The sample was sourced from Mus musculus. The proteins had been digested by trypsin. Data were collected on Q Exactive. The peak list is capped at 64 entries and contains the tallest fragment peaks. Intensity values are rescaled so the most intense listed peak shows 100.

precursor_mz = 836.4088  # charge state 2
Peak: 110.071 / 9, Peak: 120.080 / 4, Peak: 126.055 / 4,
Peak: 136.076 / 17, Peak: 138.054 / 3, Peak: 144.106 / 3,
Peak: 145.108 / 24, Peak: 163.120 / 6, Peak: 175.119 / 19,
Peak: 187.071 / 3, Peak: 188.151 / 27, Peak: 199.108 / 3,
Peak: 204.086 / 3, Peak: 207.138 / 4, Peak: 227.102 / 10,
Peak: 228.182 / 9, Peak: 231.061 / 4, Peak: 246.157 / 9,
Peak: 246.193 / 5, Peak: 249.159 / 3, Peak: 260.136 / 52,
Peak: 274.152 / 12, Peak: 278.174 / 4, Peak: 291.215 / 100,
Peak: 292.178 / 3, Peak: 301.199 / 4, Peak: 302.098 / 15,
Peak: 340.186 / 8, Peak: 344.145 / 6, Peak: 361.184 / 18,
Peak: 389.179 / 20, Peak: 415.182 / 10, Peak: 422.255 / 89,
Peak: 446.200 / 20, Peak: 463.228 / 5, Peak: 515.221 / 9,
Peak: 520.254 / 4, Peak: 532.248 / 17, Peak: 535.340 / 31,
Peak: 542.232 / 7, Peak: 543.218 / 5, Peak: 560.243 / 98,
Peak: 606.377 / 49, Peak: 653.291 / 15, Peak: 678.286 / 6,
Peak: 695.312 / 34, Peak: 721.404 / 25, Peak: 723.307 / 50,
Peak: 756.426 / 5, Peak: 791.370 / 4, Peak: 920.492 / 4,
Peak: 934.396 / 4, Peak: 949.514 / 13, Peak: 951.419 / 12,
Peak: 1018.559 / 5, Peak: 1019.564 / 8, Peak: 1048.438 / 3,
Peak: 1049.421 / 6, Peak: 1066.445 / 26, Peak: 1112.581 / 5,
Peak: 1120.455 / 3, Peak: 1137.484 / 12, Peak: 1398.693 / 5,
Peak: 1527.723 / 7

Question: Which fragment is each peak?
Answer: 291.215: y1 +K(itraq4) | 422.255: y2 +M | 535.340: y3 +L | 606.377: y4 +A | 721.404: y5 +D | 949.514: y7 +LD | 1112.581: y8 +Y | 260.136: b1 +(itraq4)-D | 389.179: b2 +E | 446.200: b3 +G | 560.243: b4 +N | 723.307: b5 +Y | 951.419: b7 +LD | 1066.445: b8 +D | 1137.484: b9 +A | 542.232: b4-H2O | 543.218: b4-NH3 | 934.396: b7-NH3 | 1048.438: b8-H2O | 1049.421: b8-NH3 | 1120.455: b9-NH3 | 361.184: a2 | 532.248: a4 | 695.312: a5 | 187.071: int. EG | 231.061: int. DD | 302.098: int. DDA | 344.145: int. LDD | 415.182: int. LDDA | 136.076: Imm-Y | 145.108: intact tag

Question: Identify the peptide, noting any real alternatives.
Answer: (itraq4)-DEGNYLDDALMK(itraq4) (near certain)

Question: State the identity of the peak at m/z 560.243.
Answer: Identity of m/z 560.243: b4 - the first 4 residues (DEGN), charge 1+.

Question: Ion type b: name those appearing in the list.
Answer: b1, b2, b3, b4, b5, b7, b8 and b9.

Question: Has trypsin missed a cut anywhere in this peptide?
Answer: Missed sites: 0.

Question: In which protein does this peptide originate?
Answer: Annexin A4 (Anxa4, P97429), residues 161 to 172.